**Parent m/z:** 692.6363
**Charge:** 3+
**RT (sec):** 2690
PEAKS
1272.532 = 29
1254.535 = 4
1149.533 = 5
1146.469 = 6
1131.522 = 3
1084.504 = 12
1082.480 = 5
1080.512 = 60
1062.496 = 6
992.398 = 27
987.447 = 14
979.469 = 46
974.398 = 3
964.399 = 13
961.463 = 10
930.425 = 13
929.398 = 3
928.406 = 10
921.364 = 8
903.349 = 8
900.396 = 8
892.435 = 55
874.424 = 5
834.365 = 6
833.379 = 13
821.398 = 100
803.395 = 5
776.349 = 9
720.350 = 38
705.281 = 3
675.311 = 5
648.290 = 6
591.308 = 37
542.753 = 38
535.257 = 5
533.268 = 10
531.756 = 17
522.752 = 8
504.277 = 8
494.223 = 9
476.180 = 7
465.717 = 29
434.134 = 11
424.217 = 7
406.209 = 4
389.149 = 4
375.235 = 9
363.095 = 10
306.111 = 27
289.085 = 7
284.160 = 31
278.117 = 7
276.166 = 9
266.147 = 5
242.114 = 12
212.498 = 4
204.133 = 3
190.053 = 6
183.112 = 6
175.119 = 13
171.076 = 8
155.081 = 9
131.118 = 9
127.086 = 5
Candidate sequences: {"[+42.0106]-M[+15.9949]ERTEESAPGPGGADAASER": 0.99}
Mods: acetylation on the N-terminus and oxidation on M1
Molecular formula: C81H130N26O36S
Precursor mass error: +0.4 ppm
Bond coverage: 11 of 19
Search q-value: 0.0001
From protein: Multidrug and toxin extrusion protein 1 (Slc47a1, Q8K0H1)
Protein positions: 1-20
Fragment ions: 175.12 y1, 190.05 b1, 465.72 y10^2+, 494.22 y11^2+, 533.27 y5, 542.75 y12^2+, 648.29 y6, 705.28 b5, 776.35 y8, 833.38 y9, 903.35 b7-H2O, 921.36 b7, 930.43 y10, 964.40 a8, 974.40 b8-H2O, 987.45 y11, 992.40 b8, 1082.48 b10-CH4SO, 1084.50 y12, 1146.47 b10

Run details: Sample origin: Mus musculus. Membrane preparations extracted with 100 mM Na2CO3 pH 11, pellets solubilized in ComplexioLyte91, short SDS-PAGE, in-gel tryptic digestion; nanoLC C18 reversed-phase, LTQ Orbitrap XL (also Q Exactive HF-X), label-free quantification. Sample details: genotype: wild type; material: kidney; extract: integral membrane fraction (carbonate-extracted); time: adult. The enzyme used for digestion was trypsin.